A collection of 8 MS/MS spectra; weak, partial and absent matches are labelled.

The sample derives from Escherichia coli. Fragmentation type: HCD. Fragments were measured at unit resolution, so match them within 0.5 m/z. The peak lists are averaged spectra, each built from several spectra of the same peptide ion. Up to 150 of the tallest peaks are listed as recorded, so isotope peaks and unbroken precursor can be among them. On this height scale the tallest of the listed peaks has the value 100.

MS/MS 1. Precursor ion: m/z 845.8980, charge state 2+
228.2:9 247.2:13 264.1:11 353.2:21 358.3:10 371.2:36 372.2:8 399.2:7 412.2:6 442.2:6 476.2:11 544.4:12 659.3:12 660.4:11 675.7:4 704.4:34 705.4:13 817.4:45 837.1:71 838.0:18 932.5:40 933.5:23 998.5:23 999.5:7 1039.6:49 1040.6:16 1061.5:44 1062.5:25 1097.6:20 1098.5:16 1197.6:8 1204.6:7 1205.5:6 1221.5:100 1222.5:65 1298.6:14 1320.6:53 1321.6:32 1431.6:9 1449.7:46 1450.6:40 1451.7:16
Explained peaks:
  353.2 b3-H2O
  371.2 b3
  372.2 b3 isotope
  399.2 y3-NH3
  442.2 a4
  544.4 y4
  704.4 y5
  705.4 y5 isotope
  817.4 y6
  837.1 parent-H2O++
  932.5 y7
  933.5 y7 isotope
  1061.5 y8
  1062.5 y8 isotope
  1204.6 y9-NH3
  1205.5 y9-NH3 isotope
  1221.5 y9
  1222.5 y9 isotope
  1320.6 y10
  1321.6 y10 isotope
  1431.6 y11-H2O
  1449.7 y11
  1450.6 y11 isotope
ID: QLEVC(cam)EDIC(cam)QQIR
Assignment confidence: 99%
Alternatives: -

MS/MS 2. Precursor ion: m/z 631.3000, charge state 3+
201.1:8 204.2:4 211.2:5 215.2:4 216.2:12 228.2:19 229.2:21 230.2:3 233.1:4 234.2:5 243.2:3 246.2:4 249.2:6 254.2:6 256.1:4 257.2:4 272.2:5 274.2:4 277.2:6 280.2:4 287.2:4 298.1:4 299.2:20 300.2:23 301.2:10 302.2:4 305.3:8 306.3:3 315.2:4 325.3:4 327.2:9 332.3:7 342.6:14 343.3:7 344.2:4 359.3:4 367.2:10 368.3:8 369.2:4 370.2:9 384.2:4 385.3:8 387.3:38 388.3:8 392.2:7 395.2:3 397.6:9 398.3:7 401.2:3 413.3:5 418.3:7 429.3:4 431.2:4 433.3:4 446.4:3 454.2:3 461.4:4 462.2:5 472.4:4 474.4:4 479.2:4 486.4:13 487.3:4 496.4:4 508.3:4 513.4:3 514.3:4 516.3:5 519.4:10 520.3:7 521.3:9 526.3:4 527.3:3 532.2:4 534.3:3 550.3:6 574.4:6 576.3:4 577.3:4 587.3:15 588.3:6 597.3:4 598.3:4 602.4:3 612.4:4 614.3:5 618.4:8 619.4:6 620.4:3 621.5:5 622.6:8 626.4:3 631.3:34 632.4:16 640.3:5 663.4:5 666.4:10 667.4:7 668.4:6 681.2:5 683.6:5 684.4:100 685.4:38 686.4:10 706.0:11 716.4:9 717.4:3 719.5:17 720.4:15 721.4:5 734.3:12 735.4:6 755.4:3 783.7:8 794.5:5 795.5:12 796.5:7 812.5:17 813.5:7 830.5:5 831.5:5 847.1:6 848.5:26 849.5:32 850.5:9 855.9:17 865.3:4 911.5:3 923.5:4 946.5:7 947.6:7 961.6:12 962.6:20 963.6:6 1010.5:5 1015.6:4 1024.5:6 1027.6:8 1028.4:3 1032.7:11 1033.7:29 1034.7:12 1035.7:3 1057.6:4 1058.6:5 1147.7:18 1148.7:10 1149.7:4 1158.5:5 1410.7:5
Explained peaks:
  272.2 y2-H2O
  332.3 b3
  370.2 y3-NH3
  387.3 y3
  388.3 y3 isotope
  461.4 b4
  486.4 y4
  487.3 y4 isotope
  514.3 y9++
  576.3 b5
  587.3 y5
  588.3 y5 isotope
  663.4 b6
  666.4 y6-H2O
  684.4 y6
  685.4 y6 isotope
  716.4 y13++ or b7-H2O
  734.3 b7
  735.4 b7 isotope
  795.5 y7-NH3
  796.5 y7-NH3 isotope
  812.5 y7
  813.5 y7 isotope
  1027.6 y9
  1028.4 y9 isotope
  1158.5 y10
ID: ALFEDSAMSQQPTVPDR
Assignment confidence: 99%
Alternatives: -

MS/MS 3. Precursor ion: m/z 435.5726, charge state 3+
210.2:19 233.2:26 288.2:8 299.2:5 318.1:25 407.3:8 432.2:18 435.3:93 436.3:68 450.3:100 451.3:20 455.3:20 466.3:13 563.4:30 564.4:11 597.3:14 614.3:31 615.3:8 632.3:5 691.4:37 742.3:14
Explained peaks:
  432.2 y4-H2O
  450.3 y4
  451.3 y4 isotope
  455.3 a5
  466.3 b5-NH3
  563.4 y5
  564.4 y5 isotope
  614.3 b6
  615.3 b6 isotope
  691.4 y6
  742.3 b7
ID: KAPEGMQIFGVK
Assignment confidence: 90%
Alternatives: -

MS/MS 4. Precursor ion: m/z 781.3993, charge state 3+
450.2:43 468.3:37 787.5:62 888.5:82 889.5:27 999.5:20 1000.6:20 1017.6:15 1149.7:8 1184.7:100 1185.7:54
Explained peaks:
  450.2 b9++
  787.5 y9
  888.5 y10
  889.5 y10 isotope
  1000.6 b10
  1184.7 y13
  1185.7 y13 isotope
ID: ETATTAPVQTASPAQTTATPAAGAK
Assignment confidence: 60%
Alternatives: -

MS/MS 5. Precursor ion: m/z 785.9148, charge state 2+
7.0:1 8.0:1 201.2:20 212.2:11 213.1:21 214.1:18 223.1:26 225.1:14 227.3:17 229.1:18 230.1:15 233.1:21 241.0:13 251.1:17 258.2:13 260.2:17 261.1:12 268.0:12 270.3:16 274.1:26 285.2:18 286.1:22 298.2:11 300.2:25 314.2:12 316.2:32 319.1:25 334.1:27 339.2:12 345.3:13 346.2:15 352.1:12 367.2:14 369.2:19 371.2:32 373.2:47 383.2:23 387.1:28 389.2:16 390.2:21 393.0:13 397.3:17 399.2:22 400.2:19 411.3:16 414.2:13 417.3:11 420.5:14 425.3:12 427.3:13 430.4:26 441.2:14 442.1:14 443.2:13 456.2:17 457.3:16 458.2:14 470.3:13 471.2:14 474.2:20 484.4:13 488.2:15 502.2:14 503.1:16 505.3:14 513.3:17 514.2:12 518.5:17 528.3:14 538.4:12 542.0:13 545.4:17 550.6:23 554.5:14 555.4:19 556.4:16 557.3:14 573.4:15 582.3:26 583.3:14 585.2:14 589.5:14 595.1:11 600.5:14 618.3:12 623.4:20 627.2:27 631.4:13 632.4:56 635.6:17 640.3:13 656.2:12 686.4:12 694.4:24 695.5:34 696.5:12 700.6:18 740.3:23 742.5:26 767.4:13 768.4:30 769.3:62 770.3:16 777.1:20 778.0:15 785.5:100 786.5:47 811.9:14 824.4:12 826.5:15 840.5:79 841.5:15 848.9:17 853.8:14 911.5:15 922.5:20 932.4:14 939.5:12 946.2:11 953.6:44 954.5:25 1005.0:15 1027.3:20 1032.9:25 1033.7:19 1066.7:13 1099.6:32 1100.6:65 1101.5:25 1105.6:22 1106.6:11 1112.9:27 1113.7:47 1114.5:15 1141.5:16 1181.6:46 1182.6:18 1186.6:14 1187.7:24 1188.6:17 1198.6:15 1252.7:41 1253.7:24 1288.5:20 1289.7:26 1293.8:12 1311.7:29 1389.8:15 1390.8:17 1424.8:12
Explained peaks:
  260.2 y2
  319.1 b3
  373.2 y3 or b4-NH3
  390.2 b4
  430.4 y4
  488.2 b5-NH3
  505.3 b5
  528.3 y5-NH3
  545.4 y5
  618.3 b6
  627.2 y12++
  632.4 y6
  700.6 y13++
  769.3 y7
  770.3 y7 isotope
  777.1 parent-H2O++
  840.5 y8
  841.5 y8 isotope
  939.5 b9
  953.6 y9
  954.5 y9 isotope
  1066.7 y10
  1141.5 b11
  1181.6 y11
  1182.6 y11 isotope
  1198.6 b12
  1252.7 y12
  1253.7 y12 isotope
  1311.7 b13
  1424.8 b14
ID: GNFADLLAHSDGLIK
Assignment confidence: 99%
Alternatives: -

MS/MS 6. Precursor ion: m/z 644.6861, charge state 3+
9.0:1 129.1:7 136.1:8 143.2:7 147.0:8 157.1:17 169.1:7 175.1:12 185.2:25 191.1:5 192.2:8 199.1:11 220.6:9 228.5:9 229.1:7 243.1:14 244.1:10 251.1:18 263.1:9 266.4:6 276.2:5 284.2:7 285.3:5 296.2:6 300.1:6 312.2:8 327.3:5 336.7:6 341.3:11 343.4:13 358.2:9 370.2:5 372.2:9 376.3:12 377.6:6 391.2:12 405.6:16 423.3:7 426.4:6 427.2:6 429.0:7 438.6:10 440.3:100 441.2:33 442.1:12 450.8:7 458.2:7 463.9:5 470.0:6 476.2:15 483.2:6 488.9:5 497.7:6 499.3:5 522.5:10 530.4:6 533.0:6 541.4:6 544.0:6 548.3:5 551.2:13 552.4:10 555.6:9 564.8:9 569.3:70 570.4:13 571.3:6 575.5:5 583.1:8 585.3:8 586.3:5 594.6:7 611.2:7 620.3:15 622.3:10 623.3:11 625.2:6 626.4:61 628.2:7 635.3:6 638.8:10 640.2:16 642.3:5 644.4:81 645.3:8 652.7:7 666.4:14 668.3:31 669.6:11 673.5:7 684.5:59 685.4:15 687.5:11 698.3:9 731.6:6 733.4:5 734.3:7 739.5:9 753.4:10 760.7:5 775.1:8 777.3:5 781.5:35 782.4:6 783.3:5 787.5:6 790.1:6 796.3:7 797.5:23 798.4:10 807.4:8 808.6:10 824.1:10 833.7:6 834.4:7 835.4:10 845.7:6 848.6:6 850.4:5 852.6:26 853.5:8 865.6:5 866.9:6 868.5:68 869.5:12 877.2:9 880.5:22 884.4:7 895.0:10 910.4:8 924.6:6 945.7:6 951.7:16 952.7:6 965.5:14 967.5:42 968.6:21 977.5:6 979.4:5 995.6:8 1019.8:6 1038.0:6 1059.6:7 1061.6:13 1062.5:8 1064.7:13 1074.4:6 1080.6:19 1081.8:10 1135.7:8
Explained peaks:
  175.1 y1
  185.2 b2
  229.1 y2-NH3
  423.3 y4-NH3
  440.3 y4
  441.2 y4 isotope
  569.3 y5
  570.4 y5 isotope
  638.8 parent-H2O+++
  684.5 y6
  685.4 y6 isotope
  753.4 b7
  797.5 y7
  798.4 y7 isotope
  852.6 b8
  853.5 b8 isotope
  868.5 y8
  869.5 y8 isotope
  965.5 b9
  967.5 y9
  968.6 y9 isotope
  1064.7 b10
  1080.6 y10
  1081.8 y10 isotope
  1135.7 b11
ID: IAPDLDQVLVALDEPPAR
Assignment confidence: 99%
Alternatives: -

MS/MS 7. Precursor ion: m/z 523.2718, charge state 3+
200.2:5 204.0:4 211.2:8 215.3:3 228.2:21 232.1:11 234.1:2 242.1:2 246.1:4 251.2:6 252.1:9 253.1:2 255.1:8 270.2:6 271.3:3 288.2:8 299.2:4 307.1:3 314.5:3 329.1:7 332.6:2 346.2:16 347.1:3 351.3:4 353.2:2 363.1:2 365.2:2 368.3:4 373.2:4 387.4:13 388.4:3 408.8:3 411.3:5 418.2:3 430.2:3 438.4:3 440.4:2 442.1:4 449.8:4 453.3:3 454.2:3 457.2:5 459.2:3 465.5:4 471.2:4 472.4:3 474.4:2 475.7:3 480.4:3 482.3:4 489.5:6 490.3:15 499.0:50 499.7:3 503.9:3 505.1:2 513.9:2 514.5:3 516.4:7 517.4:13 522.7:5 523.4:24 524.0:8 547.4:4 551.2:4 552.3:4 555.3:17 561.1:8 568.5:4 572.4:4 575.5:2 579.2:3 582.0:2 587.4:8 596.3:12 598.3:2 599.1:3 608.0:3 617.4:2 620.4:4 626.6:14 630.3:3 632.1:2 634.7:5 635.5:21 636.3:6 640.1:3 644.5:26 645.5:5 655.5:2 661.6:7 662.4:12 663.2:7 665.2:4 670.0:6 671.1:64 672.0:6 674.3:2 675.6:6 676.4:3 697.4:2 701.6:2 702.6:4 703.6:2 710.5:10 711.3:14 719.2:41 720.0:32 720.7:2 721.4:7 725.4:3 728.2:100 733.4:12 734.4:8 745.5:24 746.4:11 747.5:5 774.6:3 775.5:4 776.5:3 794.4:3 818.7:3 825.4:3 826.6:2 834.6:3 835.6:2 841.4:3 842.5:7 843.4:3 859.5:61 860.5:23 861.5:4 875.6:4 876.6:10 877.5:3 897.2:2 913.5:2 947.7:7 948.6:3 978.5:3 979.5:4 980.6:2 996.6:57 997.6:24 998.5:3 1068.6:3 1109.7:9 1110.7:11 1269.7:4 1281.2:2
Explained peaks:
  200.2 a2
  211.2 b2-NH3
  228.2 b2
  288.2 y2
  299.2 b3
  387.4 y3
  388.4 y3 isotope
  459.2 b4
  499.0 y9++
  516.4 y4
  517.4 parent-H2O+++
  555.3 y10++ or b5-NH3
  572.4 b5
  587.4 y5
  626.6 y11-H2O++ or y6-H2O
  635.5 y11++
  644.5 y6
  645.5 y6 isotope
  671.1 y12++
  728.2 y13++
  745.5 y7
  746.4 y7 isotope
  859.5 y8
  860.5 y8 isotope
  996.6 y9
  997.6 y9 isotope
  1109.7 y10
  1269.7 y11
ID: INAC(cam)IHNTGAEVIR
Assignment confidence: 99%
Alternatives: -

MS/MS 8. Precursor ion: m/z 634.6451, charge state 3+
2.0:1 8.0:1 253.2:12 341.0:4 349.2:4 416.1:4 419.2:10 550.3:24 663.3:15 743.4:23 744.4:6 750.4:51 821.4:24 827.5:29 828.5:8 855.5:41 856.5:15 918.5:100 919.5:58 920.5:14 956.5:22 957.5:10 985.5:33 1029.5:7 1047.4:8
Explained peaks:
  253.2 b2-NH3
  349.2 b3-H2O
  419.2 y3
  550.3 y4
  663.3 y5
  750.4 y6
  821.4 y7
  827.5 a8
  855.5 b8
  856.5 b8 isotope
  918.5 y8
  919.5 y8 isotope
  956.5 a9
  1029.5 y9-H2O
  1047.4 y9
ID: LRPC(cam)TGGIEPASIMDER
Assignment confidence: 90%
Alternatives: -